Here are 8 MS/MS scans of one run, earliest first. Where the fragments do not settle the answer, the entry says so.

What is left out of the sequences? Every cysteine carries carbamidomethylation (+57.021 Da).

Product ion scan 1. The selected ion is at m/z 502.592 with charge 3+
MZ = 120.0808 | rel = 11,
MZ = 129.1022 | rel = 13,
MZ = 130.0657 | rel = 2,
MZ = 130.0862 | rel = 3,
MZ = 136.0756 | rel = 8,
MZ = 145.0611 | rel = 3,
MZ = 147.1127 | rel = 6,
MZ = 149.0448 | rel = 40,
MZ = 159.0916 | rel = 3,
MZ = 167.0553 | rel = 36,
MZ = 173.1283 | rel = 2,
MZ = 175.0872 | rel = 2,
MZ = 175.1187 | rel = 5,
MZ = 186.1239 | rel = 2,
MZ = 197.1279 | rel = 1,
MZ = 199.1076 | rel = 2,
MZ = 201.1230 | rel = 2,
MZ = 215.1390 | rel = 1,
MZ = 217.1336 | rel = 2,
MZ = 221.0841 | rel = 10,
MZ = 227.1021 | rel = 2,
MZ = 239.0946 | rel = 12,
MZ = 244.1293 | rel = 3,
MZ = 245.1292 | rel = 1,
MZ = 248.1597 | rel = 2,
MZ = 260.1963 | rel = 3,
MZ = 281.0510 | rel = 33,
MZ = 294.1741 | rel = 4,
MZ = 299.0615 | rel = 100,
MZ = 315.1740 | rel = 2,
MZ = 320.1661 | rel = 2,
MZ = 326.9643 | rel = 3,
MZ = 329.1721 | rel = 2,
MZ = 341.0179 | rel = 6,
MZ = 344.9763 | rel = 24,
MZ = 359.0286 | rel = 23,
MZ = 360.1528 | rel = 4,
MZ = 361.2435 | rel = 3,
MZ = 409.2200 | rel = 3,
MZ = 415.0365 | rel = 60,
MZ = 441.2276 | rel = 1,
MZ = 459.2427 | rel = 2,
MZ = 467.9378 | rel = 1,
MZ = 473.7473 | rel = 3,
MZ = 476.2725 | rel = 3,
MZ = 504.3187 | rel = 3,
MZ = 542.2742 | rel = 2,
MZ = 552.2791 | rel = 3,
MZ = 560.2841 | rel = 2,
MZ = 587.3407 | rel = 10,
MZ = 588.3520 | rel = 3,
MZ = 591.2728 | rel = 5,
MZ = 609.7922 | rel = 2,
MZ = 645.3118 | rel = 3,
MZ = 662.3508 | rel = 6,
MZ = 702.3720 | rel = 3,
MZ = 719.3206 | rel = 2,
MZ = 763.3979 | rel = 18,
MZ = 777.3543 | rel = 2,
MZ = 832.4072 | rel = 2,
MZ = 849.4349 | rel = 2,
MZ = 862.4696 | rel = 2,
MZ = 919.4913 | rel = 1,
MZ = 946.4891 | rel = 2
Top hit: GKW(ox)ATPFDPELTK
Match confidence: 40%
Other contenders: anything else [60%]
Peaks accounted for:
129.1022	y1-H2O+
120.0808	Imm-F
587.3407	y5+
147.1127	y1+
294.1741	y5++
159.0916	Imm-W
361.2435	y3+
702.3720	y6+
130.0862	y1-NH3+
473.7473	y8++
832.4072	y7-NH3+
186.1239	b2+
320.1661	b6-H2O++
542.2742	b5-H2O+
849.4349	y7+
329.1721	b6++
248.1597	y2+
560.2841	b5+
946.4891	y8+
441.2276	b4-H2O+

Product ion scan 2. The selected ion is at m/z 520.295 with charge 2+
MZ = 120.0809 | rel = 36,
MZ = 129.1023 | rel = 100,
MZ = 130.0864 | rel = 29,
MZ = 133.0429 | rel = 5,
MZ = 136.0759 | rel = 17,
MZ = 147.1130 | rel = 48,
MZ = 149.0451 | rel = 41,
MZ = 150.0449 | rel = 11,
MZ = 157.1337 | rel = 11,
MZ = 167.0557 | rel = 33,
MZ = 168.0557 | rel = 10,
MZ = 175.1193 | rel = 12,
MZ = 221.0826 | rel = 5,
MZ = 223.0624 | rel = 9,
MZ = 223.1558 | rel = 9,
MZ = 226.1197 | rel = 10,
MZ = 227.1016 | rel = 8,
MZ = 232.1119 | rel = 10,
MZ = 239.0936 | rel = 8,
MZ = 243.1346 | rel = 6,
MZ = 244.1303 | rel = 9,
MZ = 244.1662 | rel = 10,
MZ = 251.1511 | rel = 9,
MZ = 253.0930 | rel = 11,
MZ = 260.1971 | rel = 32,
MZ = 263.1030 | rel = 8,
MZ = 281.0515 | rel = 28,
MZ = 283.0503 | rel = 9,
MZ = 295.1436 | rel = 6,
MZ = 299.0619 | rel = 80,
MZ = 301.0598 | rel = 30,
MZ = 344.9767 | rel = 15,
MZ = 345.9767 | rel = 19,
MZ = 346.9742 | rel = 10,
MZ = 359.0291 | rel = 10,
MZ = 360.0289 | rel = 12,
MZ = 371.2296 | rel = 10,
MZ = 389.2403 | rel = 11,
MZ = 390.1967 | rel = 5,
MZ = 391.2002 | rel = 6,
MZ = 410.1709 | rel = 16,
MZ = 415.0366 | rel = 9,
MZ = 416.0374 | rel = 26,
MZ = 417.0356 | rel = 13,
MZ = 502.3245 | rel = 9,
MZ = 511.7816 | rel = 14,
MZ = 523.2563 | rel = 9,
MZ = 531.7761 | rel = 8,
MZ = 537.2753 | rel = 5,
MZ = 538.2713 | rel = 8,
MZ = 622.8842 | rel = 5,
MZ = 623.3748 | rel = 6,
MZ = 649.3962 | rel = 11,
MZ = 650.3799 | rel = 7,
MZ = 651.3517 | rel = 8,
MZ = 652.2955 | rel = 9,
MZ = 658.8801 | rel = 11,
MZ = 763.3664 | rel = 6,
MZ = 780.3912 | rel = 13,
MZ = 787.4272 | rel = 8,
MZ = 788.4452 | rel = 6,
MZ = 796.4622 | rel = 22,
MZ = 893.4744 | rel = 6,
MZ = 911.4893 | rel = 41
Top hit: unknown

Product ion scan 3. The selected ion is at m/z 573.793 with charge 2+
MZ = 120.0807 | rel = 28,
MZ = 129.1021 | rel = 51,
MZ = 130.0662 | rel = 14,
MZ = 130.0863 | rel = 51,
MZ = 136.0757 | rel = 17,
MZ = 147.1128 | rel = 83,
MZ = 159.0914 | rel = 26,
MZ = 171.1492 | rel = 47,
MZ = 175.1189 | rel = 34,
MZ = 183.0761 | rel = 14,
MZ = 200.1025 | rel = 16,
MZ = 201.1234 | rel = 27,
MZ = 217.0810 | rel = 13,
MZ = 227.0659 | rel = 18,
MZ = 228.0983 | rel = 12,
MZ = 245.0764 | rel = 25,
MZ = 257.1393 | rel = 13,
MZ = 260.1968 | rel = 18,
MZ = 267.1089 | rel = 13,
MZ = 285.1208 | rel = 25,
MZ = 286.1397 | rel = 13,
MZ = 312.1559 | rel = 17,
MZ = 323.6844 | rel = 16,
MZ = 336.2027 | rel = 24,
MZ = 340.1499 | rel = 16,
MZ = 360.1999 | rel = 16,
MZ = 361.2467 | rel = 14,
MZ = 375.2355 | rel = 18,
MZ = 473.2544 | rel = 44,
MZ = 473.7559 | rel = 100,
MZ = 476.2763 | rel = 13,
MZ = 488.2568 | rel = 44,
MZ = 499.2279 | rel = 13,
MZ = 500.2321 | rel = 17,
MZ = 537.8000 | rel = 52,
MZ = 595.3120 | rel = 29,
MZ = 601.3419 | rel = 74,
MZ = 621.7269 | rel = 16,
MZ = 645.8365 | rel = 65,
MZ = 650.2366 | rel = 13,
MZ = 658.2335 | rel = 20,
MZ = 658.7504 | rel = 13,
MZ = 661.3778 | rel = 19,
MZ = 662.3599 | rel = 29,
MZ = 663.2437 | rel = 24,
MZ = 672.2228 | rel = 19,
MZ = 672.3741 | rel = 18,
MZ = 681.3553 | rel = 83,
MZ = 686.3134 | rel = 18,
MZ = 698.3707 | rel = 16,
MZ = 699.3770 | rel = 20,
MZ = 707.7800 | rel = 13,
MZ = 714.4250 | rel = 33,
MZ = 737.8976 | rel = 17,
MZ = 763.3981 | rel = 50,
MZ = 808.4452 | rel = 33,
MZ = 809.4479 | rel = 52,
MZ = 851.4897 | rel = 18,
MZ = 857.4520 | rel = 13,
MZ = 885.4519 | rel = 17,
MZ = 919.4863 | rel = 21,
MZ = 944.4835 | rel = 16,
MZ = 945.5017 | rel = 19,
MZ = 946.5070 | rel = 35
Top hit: (+26)-NSGVTWDTLK
Match confidence: 85%
Other contenders: anything else [15%]
Modified residues: an acetaldehyde adduct on the N-terminus
Peaks accounted for:
147.1128	y1+
130.0863	y1-NH3+
129.1021	y1-H2O+
763.3981	y6+
662.3599	y5+
159.0914	Imm-W
285.1208	b3+
919.4863	y8+
260.1968	y2+
200.1025	a2+
361.2467	y3+
267.1089	b3-H2O+
476.2763	y4+
228.0983	b2+

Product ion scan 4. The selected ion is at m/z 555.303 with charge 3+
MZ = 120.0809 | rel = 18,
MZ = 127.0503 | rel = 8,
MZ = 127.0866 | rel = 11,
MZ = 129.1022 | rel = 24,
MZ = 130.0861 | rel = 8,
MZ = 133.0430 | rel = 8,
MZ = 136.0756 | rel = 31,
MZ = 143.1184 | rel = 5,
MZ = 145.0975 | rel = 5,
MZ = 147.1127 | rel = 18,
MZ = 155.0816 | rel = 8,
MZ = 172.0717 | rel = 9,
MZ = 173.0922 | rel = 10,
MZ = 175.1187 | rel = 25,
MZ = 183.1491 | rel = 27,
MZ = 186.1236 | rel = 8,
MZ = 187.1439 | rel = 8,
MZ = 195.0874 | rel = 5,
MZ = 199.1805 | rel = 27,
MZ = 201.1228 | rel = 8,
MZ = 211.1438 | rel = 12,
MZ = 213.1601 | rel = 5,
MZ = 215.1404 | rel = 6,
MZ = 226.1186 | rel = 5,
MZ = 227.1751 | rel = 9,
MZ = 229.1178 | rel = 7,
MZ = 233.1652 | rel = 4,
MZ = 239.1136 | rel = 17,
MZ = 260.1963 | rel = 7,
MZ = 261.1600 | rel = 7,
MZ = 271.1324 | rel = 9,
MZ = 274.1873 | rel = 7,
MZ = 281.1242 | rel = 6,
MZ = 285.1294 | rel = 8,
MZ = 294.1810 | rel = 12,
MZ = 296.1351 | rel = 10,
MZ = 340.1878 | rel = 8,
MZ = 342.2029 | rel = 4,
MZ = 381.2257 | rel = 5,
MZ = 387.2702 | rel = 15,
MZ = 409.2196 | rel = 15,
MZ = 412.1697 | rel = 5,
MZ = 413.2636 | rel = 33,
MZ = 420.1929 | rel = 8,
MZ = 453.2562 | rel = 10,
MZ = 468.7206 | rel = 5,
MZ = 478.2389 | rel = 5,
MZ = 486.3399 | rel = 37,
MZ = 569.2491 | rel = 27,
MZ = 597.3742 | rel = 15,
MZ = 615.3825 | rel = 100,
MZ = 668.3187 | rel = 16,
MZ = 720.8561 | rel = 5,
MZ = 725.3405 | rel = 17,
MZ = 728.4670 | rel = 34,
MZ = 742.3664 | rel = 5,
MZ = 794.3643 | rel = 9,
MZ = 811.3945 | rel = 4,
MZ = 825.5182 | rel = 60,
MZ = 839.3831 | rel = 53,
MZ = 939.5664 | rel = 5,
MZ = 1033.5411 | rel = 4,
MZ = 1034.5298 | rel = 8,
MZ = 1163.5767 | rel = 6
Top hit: THGICVGNPLEVIVR
Match confidence: 75%
Other contenders: anything else [25%]
Peaks accounted for:
615.3825	y5+
825.5182	y7+
839.3831	b8+
486.3399	y4+
728.4670	y6+
413.2636	y7++
569.2491	b5+
183.1491	internal PL-CO
175.1187	y1+
725.3405	b7+
239.1136	b2+
668.3187	b6+
387.2702	y3+
409.2196	b4+
597.3742	y5-H2O+
211.1438	internal PL
296.1351	b3+
172.0717	internal GN
285.1294	b5++
201.1228	internal EV-CO
420.1929	b8++
133.0430	Imm-C(cam)
340.1878	internal PLE
274.1873	y2+
229.1178	internal EV
939.5664	y8+
195.0874	internal HG
213.1601	internal VI
381.2257	a4+
468.7206	b9++
342.2029	internal LEV

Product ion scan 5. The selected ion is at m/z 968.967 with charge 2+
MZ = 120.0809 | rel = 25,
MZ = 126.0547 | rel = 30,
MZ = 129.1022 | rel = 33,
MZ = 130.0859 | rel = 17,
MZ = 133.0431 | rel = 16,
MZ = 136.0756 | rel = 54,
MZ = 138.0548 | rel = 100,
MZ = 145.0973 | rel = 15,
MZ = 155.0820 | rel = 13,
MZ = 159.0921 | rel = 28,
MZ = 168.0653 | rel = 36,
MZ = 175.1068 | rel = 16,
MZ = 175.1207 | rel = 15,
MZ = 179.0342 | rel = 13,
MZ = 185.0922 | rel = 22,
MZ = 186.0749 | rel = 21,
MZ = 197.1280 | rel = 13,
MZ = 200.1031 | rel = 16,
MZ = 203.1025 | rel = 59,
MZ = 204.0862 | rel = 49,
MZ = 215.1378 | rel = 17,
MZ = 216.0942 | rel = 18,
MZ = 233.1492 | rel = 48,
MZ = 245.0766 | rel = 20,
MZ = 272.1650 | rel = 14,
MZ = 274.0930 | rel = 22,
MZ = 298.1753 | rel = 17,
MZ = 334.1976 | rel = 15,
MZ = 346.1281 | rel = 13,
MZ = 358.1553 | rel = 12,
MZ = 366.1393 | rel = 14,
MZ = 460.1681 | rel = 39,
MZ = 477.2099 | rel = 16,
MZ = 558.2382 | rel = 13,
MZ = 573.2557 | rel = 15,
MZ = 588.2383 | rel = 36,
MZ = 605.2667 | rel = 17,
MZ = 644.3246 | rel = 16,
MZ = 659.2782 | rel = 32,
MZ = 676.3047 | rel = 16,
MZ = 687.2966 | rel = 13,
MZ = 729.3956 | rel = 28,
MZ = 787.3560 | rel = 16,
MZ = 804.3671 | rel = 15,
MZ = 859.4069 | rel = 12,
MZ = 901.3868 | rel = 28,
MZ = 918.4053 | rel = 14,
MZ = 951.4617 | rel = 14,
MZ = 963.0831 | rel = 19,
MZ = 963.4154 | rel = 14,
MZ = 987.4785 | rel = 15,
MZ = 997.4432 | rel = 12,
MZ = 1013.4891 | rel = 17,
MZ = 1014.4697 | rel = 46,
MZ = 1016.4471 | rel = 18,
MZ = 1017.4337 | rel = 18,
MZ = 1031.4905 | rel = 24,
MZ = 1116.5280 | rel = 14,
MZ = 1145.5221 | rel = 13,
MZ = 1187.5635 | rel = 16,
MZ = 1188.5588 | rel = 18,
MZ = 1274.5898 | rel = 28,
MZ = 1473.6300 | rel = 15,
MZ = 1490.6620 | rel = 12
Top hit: QAYNQAQNINTDEITTL
Match confidence: 99%
Modified residues: none | Chemical formula: C81H129N23O32 | Protein: Apolipoprotein A-I (LOC127362115, A0A8P4GDQ8) | Termini: one end was not made by the enzyme
Peaks accounted for:
136.0756	Imm-Y
233.1492	y2+
1014.4697	b9-NH3+
460.1681	internal NTDE
588.2383	b5-NH3+
659.2782	b6-NH3+
901.3868	b8-NH3+
1031.4905	b9+
605.2667	b5+
215.1378	y2-H2O+
1013.4891	b9-H2O+
200.1031	b2+
477.2099	b4+
676.3047	b6+
334.1976	y3+
804.3671	b7+
1473.6300	b13-NH3+
918.4053	b8+
1490.6620	b13+

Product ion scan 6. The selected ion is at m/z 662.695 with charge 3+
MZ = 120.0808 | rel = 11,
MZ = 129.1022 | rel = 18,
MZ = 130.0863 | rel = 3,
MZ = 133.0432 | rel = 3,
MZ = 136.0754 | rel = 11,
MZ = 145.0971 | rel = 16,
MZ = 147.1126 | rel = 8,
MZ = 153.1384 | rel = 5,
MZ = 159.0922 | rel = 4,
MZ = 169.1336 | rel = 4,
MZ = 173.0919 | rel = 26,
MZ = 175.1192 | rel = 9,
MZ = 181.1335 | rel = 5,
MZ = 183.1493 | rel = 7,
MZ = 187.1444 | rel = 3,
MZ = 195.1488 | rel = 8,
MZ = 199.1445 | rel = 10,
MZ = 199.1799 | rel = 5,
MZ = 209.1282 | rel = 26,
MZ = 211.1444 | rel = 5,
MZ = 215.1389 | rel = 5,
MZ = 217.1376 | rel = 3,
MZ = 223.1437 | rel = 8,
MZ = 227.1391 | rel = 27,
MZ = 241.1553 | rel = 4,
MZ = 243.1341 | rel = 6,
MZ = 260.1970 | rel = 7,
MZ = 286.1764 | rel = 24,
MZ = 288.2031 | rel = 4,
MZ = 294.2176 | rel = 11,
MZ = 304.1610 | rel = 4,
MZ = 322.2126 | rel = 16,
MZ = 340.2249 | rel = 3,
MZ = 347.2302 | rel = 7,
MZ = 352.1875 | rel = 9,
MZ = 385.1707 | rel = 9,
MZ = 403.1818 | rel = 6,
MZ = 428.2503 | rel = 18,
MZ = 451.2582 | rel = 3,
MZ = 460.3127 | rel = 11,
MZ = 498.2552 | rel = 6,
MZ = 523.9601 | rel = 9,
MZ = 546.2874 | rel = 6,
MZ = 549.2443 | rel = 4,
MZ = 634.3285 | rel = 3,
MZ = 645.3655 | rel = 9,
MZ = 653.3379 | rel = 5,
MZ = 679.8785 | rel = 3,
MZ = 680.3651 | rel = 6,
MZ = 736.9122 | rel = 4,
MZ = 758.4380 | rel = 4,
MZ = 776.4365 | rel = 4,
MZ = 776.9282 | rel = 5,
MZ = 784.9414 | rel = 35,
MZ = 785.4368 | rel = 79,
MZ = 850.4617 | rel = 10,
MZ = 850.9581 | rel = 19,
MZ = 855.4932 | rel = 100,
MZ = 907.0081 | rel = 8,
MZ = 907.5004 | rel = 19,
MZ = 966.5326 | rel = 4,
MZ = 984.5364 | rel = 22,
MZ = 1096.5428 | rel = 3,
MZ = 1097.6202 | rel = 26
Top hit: TALMPIVESVRDKLQ(deam)ER
Match confidence: 95%
Modified residues: deamidation on Q15 | Chemical formula: C85H148N24O28S | Protein: Apolipoprotein A-I (LOC127362115, A0A8P4GDQ8)
Peaks accounted for:
785.4368	y13++
173.0919	b2+
286.1764	b3+
850.9581	y14++
907.5004	y15++
145.0971	a2+
175.1192	y1+
546.2874	y4+
680.3651	y11++
776.9282	y13-NH3++
304.1610	y2+
776.4365	y13-H2O++
736.9122	y12++

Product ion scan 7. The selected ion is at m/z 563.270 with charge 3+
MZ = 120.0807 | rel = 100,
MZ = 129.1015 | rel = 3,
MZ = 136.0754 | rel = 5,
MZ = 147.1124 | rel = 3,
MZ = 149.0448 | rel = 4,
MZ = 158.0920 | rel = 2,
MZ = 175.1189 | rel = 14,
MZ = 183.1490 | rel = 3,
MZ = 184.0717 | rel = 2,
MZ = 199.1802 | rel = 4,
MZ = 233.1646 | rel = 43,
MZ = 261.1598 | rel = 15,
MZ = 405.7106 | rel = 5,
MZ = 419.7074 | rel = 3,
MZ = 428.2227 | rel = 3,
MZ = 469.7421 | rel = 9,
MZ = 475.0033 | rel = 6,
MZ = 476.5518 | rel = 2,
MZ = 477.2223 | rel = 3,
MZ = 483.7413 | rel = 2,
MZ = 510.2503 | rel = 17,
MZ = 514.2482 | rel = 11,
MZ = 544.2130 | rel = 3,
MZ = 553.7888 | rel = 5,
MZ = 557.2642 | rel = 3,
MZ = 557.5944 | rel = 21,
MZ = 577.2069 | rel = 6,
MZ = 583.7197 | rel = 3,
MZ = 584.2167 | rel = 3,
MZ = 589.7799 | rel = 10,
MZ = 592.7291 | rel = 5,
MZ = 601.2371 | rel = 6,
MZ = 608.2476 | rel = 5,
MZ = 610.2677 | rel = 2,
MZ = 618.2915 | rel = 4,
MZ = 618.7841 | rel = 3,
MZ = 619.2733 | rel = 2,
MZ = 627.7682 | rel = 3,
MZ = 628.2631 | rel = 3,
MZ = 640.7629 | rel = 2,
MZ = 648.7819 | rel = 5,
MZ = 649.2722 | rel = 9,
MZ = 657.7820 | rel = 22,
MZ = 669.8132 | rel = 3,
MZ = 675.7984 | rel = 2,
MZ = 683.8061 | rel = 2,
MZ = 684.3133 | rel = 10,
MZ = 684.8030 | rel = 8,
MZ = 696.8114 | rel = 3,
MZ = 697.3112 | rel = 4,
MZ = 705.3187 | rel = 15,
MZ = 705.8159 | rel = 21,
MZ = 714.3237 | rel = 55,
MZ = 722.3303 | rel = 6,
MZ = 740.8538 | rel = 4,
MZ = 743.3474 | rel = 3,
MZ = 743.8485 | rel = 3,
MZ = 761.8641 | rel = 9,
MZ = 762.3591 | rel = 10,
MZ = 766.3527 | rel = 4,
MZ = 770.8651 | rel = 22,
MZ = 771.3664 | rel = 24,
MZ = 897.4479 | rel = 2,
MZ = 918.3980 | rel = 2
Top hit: FLILNAQQPDGMFR, carrying a calcium ion in place of two protons (+37.947 Da) at an undetermined site
Match confidence: 90%
Protein: Complement C3 (LOC127354389, A0A8C4HN87)
Peaks accounted for:
120.0807	Imm-F
714.3237	y12++
233.1646	a2+
771.3664	y13++ iso1
770.8651	y13++
657.7820	y11++
557.5944	prec-NH3+++
705.8159	y12-NH3++
510.2503	y4+
261.1598	b2+
705.3187	y12-H2O++
175.1189	y1+
514.2482	y13+++
762.3591	y13-NH3++
649.2722	y11-NH3++
761.8641	y13-H2O++
601.2371	y10++
648.7819	y11-H2O++
592.7291	y10-NH3++
557.2642	prec-H2O+++
544.2130	y9++
476.5518	y12+++
158.0920	y1-NH3+

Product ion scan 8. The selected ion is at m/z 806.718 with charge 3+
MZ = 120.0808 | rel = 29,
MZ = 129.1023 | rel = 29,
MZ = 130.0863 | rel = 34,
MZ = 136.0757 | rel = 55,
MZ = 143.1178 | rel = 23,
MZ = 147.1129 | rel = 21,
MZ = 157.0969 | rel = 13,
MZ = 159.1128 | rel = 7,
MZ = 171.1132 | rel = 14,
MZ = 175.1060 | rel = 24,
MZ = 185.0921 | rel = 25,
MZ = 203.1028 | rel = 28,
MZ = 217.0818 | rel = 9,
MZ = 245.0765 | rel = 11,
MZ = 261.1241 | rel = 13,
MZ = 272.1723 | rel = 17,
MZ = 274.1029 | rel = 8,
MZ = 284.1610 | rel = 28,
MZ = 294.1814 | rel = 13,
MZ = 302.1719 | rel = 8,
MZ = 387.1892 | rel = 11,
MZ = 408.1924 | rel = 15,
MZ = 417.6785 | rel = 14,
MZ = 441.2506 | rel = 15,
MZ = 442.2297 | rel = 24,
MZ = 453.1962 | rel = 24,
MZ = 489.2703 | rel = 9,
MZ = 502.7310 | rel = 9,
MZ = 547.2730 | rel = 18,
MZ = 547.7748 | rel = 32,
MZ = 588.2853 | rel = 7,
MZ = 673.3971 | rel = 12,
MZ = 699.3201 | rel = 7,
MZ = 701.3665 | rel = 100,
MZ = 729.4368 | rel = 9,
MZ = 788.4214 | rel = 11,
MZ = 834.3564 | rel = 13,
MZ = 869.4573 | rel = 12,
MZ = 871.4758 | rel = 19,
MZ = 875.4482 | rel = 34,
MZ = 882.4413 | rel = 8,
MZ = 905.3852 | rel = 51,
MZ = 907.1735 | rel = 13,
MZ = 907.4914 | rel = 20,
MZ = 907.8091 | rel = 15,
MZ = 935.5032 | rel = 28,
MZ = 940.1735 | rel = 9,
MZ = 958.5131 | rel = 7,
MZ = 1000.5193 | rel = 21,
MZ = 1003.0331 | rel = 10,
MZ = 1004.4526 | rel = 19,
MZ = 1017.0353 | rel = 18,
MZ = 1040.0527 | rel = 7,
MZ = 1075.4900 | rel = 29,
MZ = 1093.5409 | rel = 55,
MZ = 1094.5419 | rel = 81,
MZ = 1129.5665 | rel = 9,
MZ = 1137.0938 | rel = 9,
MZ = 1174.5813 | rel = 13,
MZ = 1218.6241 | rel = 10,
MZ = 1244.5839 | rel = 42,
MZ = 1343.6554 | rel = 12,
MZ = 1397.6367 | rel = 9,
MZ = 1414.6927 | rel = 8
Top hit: CKGLEMDAVAVN(deam)EEGIPYFFK
Match confidence: 99%
Modified residues: deamidation on N12 | Chemical formula: C109H164N24O34S2
Peaks accounted for:
701.3665	y5+
136.0757	Imm-Y
905.3852	b8+
1244.5839	y10+
130.0863	y1-NH3+
120.0808	Imm-F
129.1023	y1-H2O+
1075.4900	b10+
453.1962	b8++
143.1178	internal GL-CO
1000.5193	y8+
147.1129	y1+
871.4758	y7+
1004.4526	b9+
441.2506	y3+
408.1924	internal PYF
171.1132	internal GL
417.6785	b7++
261.1241	internal PY
294.1814	y2+
834.3564	b7+
1343.6554	y11+
245.0765	internal N(deam)E
1129.5665	y9+
217.0818	internal N(deam)E-CO
502.7310	b9++
1414.6927	y12+
588.2853	b5+

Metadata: Source species: Dicentrarchus labrax. Experimental condition: material: blood serum. Proteolytic enzyme: trypsin. Spectrometer: Orbitrap Exploris 480.